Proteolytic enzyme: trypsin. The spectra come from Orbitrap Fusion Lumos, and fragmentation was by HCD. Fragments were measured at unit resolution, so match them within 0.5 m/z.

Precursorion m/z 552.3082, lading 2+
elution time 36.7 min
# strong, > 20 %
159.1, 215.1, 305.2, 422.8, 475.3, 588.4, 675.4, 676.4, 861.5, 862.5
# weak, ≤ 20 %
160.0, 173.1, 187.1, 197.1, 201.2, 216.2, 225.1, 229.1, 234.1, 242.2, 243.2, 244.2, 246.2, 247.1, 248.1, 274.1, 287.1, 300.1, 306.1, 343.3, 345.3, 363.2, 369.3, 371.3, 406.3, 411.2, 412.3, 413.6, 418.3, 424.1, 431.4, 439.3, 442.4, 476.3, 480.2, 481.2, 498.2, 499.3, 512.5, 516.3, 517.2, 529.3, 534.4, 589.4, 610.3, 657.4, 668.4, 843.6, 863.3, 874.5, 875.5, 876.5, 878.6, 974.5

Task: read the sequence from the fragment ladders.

The precursor m/z of 552.3082 at charge 2+ translates to a neutral mass of 1102.602 Da.

y ladder as read from the C-terminus, with water plus a proton (19.018) as the base:
y2 234.1: +215.1 = a gap consistent with K/Q + S, or N + T
y3 305.2: +71.1 = A
y4 418.3: +113.1 = L/I
y5 475.3: +57.0 = G
y6 588.4: +113.1 = L/I
y7 675.4: +87.0 = S
y8 861.5: +186.1 = W
y9 974.5: +113.0 = L/I
How far from the last y ion to MH+? 129.1 = E

b ladder as read from the N-terminus, with a proton (1.007) as the base:
b2 243.2: +242.2 = a gap consistent with E + L/I, or K/Q + N
b4 516.3: +273.1 = a gap consistent with S + W

Reading, N- to C-terminus: ELWSLGLA{215.1} (unresolved stretches are given as masses). Read L as L or I.

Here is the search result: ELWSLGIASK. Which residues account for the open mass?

SK weighs 215.127, for the gap of 215.1.
Calculated mass 1102.602 Da; observed 1102.602 Da.

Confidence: almost certain
Explained peaks:
- 675.4: y7
- 861.5: y8
- 215.1: a2
- 475.3: y5
- 159.1: immonium W
- 862.5: y8 isotope
- 305.2: y3
- 588.4: y6
- 676.4: y7 isotope
- 476.3: y5 isotope
- 234.1: y2
- 243.2: b2
- 411.2: b3-18
- 498.2: b4-18
- 589.4: y6 isotope
- 843.6: y8-18
- 431.4: y8^2
- 418.3: y4
- 225.1: b2-18
- 287.1: y3-18
- 657.4: y7-18
- 668.4: b6-18
- 516.3: b4
- 974.5: y9
- 412.3: b3-18 isotope